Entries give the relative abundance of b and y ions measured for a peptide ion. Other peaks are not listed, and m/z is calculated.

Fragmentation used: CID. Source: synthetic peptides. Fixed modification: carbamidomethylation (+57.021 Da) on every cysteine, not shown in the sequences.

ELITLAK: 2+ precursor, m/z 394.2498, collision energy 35
BEGIN PEAKS
(147.113, 10) = y1+
(218.150, 45) = y2+
(243.134, 4) = b2+
(273.186, 11) = y5++
(329.729, 1) = y6++
(331.234, 49) = y3+
(356.218, 1) = b3+
(432.282, 100) = y4+
(457.266, 1) = b4+
(545.366, 24) = y5+
(570.350, 1) = b5+
(641.387, 3) = b6+
(658.450, 1) = y6+
END PEAKS

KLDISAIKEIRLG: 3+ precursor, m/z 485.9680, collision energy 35
BEGIN PEAKS
(173.116, 1) = y3++
(179.110, 1) = b3++
(189.123, 1) = y2+
(242.186, 1) = b2+
(279.168, 1) = b5++
(294.179, 1) = y5++
(345.224, 2) = y3+
(357.213, 2) = b3+
(358.227, 9) = y6++
(371.229, 1) = b7++
(414.769, 2) = y7++
(435.276, 1) = b8++
(450.287, 2) = y8++
(458.309, 13) = y4+
(470.297, 1) = b4+
(493.803, 5) = y9++
(550.345, 16) = y10++
(556.340, 1) = b10++
(557.329, 1) = b5+
(587.351, 28) = y5+
(607.859, 26) = y11++
(628.366, 5) = b6+
(634.390, 1) = b11++
(664.401, 100) = y12++
(690.932, 1) = b12++
(715.446, 11) = y6+
(741.451, 9) = b7+
(828.530, 1) = y7+
(869.545, 1) = b8+
(899.567, 1) = y8+
(986.599, 1) = y9+
(998.588, 1) = b9+
(1099.683, 1) = y10+
END PEAKS

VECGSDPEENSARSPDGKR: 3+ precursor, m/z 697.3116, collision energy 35
BEGIN PEAKS
(229.118, 4) = b2+
(238.135, 1) = y4++
(303.214, 1) = y2+
(330.177, 1) = y6++
(360.235, 4) = y3+
(389.149, 5) = b3+
(408.228, 1) = y7++
(443.746, 1) = y8++
(446.170, 1) = b4+
(475.262, 1) = y4+
(487.262, 1) = y9++
(533.202, 1) = b5+
(544.284, 3) = y10++
(572.315, 1) = y5+
(608.805, 1) = y11++
(648.229, 10) = b6+
(659.347, 2) = y6+
(673.326, 3) = y12++
(716.294, 1) = b13++
(721.853, 36) = y13++
(745.282, 1) = b7+
(759.810, 1) = b14++
(779.366, 14) = y14++
(815.448, 1) = y7+
(822.882, 7) = y15++
(851.393, 52) = y16++
(865.850, 3) = b16++
(874.325, 1) = b8+
(886.485, 1) = y8+
(894.360, 1) = b17++
(931.408, 100) = y17++
(958.408, 2) = b18++
(973.517, 1) = y9+
(995.930, 4) = y18++
(1003.367, 1) = b9+
(1087.560, 1) = y10+
(1117.410, 1) = b10+
(1216.603, 1) = y11+
(1431.580, 1) = b13+
END PEAKS

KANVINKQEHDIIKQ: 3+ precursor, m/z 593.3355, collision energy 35
BEGIN PEAKS
(200.139, 1) = b2+
(207.129, 1) = b4++
(251.173, 1) = y4++
(275.171, 10) = y2+
(314.182, 1) = b3+
(377.216, 4) = y6++
(388.255, 4) = y3+
(413.251, 4) = b4+
(441.738, 1) = y7++
(501.340, 7) = y4+
(505.767, 3) = y8++
(513.291, 3) = b9++
(526.335, 6) = b5+
(569.814, 3) = y9++
(581.820, 14) = b10++
(616.366, 7) = y5+
(626.836, 4) = y10++
(639.333, 27) = b11++
(640.378, 5) = b6+
(683.378, 9) = y11++
(695.875, 29) = b12++
(732.912, 4) = y12++
(752.418, 90) = b13++
(753.425, 100) = y6+
(768.473, 8) = b7+
(789.934, 15) = y13++
(816.465, 80) = b14++
(825.452, 69) = y14++
(882.468, 4) = y7+
(896.531, 2) = b8+
(1010.527, 2) = y8+
(1025.574, 4) = b9+
(1138.621, 1) = y9+
(1162.633, 1) = b10+
(1252.664, 1) = y10+
(1277.660, 1) = b11+
(1365.749, 1) = y11+
(1390.744, 2) = b12+
(1464.817, 1) = y12+
(1503.828, 1) = b13+
END PEAKS

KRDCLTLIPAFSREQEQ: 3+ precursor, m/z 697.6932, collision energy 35
BEGIN PEAKS
(276.119, 3) = y2+
(285.203, 2) = b2+
(337.176, 5) = b5++
(345.164, 1) = y5++
(387.700, 5) = b6++
(400.230, 3) = b3+
(404.178, 2) = y3+
(444.242, 11) = b7++
(462.215, 2) = y7++
(497.733, 4) = y8++
(500.784, 56) = b8++
(533.220, 3) = y4+
(546.259, 50) = y9++
(549.310, 8) = b9++
(560.261, 4) = b4+
(602.801, 8) = y10++
(658.363, 12) = b11++
(659.344, 8) = y11++
(673.345, 6) = b5+
(689.321, 24) = y5+
(709.867, 1) = y12++
(766.409, 3) = y13++
(774.393, 5) = b6+
(776.353, 9) = y6+
(844.451, 8) = b14++
(846.425, 3) = y14++
(887.477, 8) = b7+
(908.480, 33) = b15++
(923.422, 15) = y7+
(973.002, 100) = b16++
(981.989, 23) = y16++
(994.459, 5) = y8+
(1000.561, 37) = b8+
(1091.512, 59) = y9+
(1097.614, 1) = b9+
(1168.651, 1) = b10+
(1204.596, 1) = y10+
(1317.680, 1) = y11+
(1402.751, 1) = b12+
(1418.727, 1) = y12+
END PEAKS

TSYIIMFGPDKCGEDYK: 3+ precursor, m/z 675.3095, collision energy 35
BEGIN PEAKS
(189.087, 1) = b2+
(213.105, 1) = y3++
(306.137, 1) = y5++
(310.176, 4) = y2+
(352.150, 4) = b3+
(386.153, 1) = y6++
(425.203, 1) = y3+
(450.200, 1) = y7++
(465.234, 4) = b4+
(507.713, 1) = y8++
(554.246, 1) = y4+
(556.240, 3) = y9++
(578.318, 2) = b5+
(584.751, 10) = y10++
(611.267, 2) = y5+
(627.315, 1) = b11++
(658.285, 10) = y11++
(707.331, 1) = b12++
(709.359, 1) = b6+
(723.805, 10) = y12++
(735.841, 1) = b13++
(771.298, 1) = y6+
(780.347, 49) = y13++
(800.363, 1) = b14++
(836.889, 42) = y14++
(856.427, 1) = b7+
(857.876, 3) = b15++
(899.393, 1) = y7+
(913.449, 1) = b8+
(918.421, 100) = y15++
(939.408, 1) = b16++
(961.937, 7) = y16++
(1010.502, 1) = b9+
(1014.420, 1) = y8+
(1111.472, 1) = y9+
(1125.529, 1) = b10+
(1168.494, 1) = y10+
(1253.623, 1) = b11+
(1315.562, 1) = y11+
(1413.654, 1) = b12+
(1446.603, 1) = y12+
END PEAKS

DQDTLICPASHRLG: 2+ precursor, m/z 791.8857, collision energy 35
BEGIN PEAKS
(244.093, 2) = b2+
(345.224, 8) = y3+
(359.120, 2) = b3+
(449.222, 3) = y8++
(460.167, 8) = b4+
(482.283, 9) = y4+
(505.764, 1) = y9++
(562.306, 2) = y10++
(569.315, 16) = y5+
(573.251, 17) = b5+
(612.830, 36) = y11++
(619.777, 1) = b11++
(640.353, 5) = y6+
(670.343, 14) = y12++
(686.336, 27) = b6+
(697.828, 24) = b12++
(734.372, 43) = y13++
(737.405, 80) = y7+
(754.370, 27) = b13++
(846.366, 9) = b7+
(897.436, 100) = y8+
(943.419, 1) = b8+
(1010.520, 41) = y9+
(1014.456, 3) = b9+
(1101.488, 2) = b10+
(1123.604, 12) = y10+
(1224.652, 2) = y11+
(1238.547, 6) = b11+
(1339.679, 3) = y12+
(1394.648, 1) = b12+
END PEAKS

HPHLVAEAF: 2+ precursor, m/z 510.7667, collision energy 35
BEGIN PEAKS
(166.086, 12) = y1+
(235.119, 13) = b2+
(237.123, 17) = y2+
(243.135, 1) = b4++
(292.669, 1) = b5++
(328.187, 2) = b6++
(366.166, 2) = y3+
(372.178, 2) = b3+
(392.709, 21) = b7++
(428.227, 100) = b8++
(437.203, 7) = y4+
(442.237, 1) = y8++
(485.262, 2) = b4+
(536.271, 1) = y5+
(584.330, 10) = b5+
(649.356, 1) = y6+
(655.367, 6) = b6+
(784.410, 21) = b7+
(786.414, 10) = y7+
(855.447, 18) = b8+
(883.467, 1) = y8+
END PEAKS

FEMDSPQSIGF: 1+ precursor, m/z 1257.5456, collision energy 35
BEGIN PEAKS
(408.159, 12) = b3+
(423.224, 1) = y4+
(523.186, 27) = b4+
(551.282, 1) = y5+
(610.218, 37) = b5+
(648.335, 48) = y6+
(707.271, 5) = b6+
(735.367, 24) = y7+
(835.329, 51) = b7+
(850.394, 3) = y8+
(922.361, 22) = b8+
(981.435, 2) = y9+
(1035.445, 100) = b9+
(1092.467, 27) = b10+
(1110.477, 3) = y10+
END PEAKS

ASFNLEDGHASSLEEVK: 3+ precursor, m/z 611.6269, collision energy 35
BEGIN PEAKS
(246.181, 3) = y2+
(306.145, 1) = b3+
(309.179, 1) = y5++
(352.695, 1) = y6++
(375.224, 2) = y3+
(396.211, 1) = y7++
(420.188, 3) = b4+
(431.729, 1) = y8++
(486.215, 1) = b9++
(500.259, 1) = y9++
(504.266, 1) = y4+
(521.733, 2) = b10++
(528.770, 16) = y10++
(533.272, 7) = b5+
(565.249, 1) = b11++
(586.283, 19) = y11++
(617.350, 1) = y5+
(650.804, 70) = y12++
(662.314, 1) = b6+
(665.307, 1) = b13++
(704.383, 2) = y6+
(707.346, 40) = y13++
(729.828, 1) = b14++
(764.368, 64) = y14++
(777.341, 3) = b7+
(791.415, 4) = y7+
(794.350, 2) = b15++
(837.902, 100) = y15++
(843.884, 1) = b16++
(862.452, 2) = y8+
(881.418, 14) = y16++
(971.422, 1) = b9+
(999.511, 1) = y9+
(1042.459, 1) = b10+
(1056.532, 1) = y10+
(1129.491, 1) = b11+
(1171.559, 1) = y11+
(1216.523, 1) = b12+
(1300.602, 1) = y12+
(1329.607, 1) = b13+
(1527.729, 1) = y14+
END PEAKS

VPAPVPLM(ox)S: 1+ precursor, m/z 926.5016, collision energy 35
BEGIN PEAKS
(268.166, 1) = b3+
(365.218, 10) = b4+
(366.169, 2) = y3+
(463.222, 100) = y4+
(464.287, 51) = b5+
(561.340, 2) = b6+
(562.291, 2) = y5+
(659.343, 69) = y6+
(674.424, 16) = b7+
(730.380, 18) = y7+
(821.459, 32) = b8+
(827.433, 12) = y8+
END PEAKS

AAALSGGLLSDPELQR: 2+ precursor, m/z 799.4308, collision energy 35
BEGIN PEAKS
(303.178, 3) = y2+
(327.203, 3) = b4+
(414.235, 3) = b5+
(416.262, 4) = y3+
(471.256, 2) = b6+
(528.278, 7) = b7+
(545.304, 2) = y4+
(636.333, 1) = y12++
(641.362, 31) = b8+
(642.357, 80) = y5+
(692.875, 7) = y13++
(728.394, 9) = y14++
(754.446, 52) = b9+
(757.384, 63) = y6+
(763.912, 1) = y15++
(841.478, 29) = b10+
(844.416, 100) = y7+
(956.505, 41) = b11+
(957.500, 70) = y8+
(1053.557, 1) = b12+
(1070.584, 11) = y9+
(1127.605, 11) = y10+
(1182.600, 4) = b13+
(1184.627, 19) = y11+
(1271.659, 17) = y12+
(1295.684, 6) = b14+
(1384.743, 1) = y13+
(1423.743, 6) = b15+
END PEAKS

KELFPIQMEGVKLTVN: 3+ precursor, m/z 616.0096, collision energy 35
BEGIN PEAKS
(186.118, 1) = b3++
(232.129, 3) = y2+
(258.145, 1) = b2+
(308.179, 1) = b5++
(333.177, 1) = y3+
(337.216, 1) = y6++
(364.721, 1) = b6++
(365.727, 1) = y7++
(371.229, 2) = b3+
(428.750, 6) = b7++
(430.248, 1) = y8++
(446.261, 3) = y4+
(494.270, 5) = b8++
(495.768, 5) = y9++
(518.297, 14) = b4+
(558.792, 20) = b9++
(559.797, 11) = y10++
(574.356, 9) = y5+
(587.302, 6) = b10++
(615.350, 1) = b5+
(636.836, 7) = b11++
(664.866, 12) = y12++
(673.424, 5) = y6+
(700.884, 6) = b12++
(728.434, 4) = b6+
(730.446, 20) = y7+
(738.400, 2) = y13++
(757.426, 8) = b13++
(794.942, 1) = y14++
(807.950, 33) = b14++
(856.493, 8) = b7+
(857.484, 100) = b15++
(859.463, 9) = y15++
(859.488, 9) = y8+
(987.533, 2) = b8+
(990.529, 5) = y9+
(1116.576, 1) = b9+
(1118.587, 1) = y10+
(1173.597, 1) = b10+
(1231.672, 1) = y11+
(1272.666, 1) = b11+
(1328.724, 1) = y12+
END PEAKS

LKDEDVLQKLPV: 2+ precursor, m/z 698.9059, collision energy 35
BEGIN PEAKS
(215.139, 38) = y2+
(242.186, 3) = b2+
(328.223, 6) = y3+
(349.234, 1) = y6++
(350.679, 1) = b6++
(357.213, 2) = b3+
(407.221, 1) = b7++
(456.282, 7) = y8++
(456.318, 7) = y4+
(471.251, 1) = b8++
(486.256, 2) = b4+
(535.298, 4) = b9++
(578.316, 12) = y10++
(584.377, 8) = y5+
(591.840, 38) = b10++
(601.283, 8) = b5+
(640.366, 20) = b11++
(642.364, 1) = y11++
(796.529, 4) = y7+
(813.435, 7) = b7+
(911.556, 2) = y8+
(941.494, 14) = b8+
(1040.599, 2) = y9+
(1069.589, 14) = b9+
(1155.626, 6) = y10+
(1182.673, 100) = b10+
END PEAKS